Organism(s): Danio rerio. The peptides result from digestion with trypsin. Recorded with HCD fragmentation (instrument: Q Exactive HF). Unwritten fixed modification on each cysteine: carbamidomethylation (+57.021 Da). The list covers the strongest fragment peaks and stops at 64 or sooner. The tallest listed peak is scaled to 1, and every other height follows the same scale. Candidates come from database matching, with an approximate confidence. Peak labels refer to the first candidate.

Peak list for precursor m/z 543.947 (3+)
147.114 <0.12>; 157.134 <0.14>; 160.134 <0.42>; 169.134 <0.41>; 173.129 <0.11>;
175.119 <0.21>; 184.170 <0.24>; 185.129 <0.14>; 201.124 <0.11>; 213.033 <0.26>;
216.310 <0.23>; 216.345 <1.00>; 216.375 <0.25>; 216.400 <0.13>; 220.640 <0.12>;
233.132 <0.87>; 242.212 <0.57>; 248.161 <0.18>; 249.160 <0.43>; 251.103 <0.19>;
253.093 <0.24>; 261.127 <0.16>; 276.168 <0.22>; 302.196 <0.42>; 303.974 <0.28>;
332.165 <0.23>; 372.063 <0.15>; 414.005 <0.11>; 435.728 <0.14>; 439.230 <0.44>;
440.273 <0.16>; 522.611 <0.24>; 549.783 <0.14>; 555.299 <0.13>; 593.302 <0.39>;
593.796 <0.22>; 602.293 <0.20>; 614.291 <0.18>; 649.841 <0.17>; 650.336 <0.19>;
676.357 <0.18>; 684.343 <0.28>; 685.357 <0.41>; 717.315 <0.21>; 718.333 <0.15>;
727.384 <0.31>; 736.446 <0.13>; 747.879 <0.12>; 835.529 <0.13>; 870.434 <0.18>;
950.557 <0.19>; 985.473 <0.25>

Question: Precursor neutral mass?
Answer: It comes to 1628.819 Da, via (m/z − 1.00728) × 3.

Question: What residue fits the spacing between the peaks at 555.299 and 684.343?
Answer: It works out to 129.044, which fits glutamate (E) (residue mass 129.043).

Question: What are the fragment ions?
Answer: 147.114 [y1] | 440.273 [y3] | 220.640 [y3(2+)] | 555.299 [y4] | 684.343 [y5] | 870.434 [y7] | 435.728 [y7(2+)] | 985.473 [y8] | 549.783 [y9(2+)] | 593.302 [y10(2+)] | 649.841 [y11(2+)] | 685.357 [y12(2+)] | 261.127 [b2] | 332.165 [b3] | 676.357 [y12-18(2+)] | 233.132 [a2] | 522.611 [precursor-64(3+)] | 650.336 [y11(2+) isotope]

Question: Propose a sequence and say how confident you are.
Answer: M(+15.99)IALSIDSVEDHRK 99%
Apparently also in the isolation window: HDVVYLITK/2 at m/z 544.31, with 248.161 [y2] | 253.093 [b2] | 614.291 [b5] | 727.384 [b6] | 835.529 [y7] | 950.557 [y8]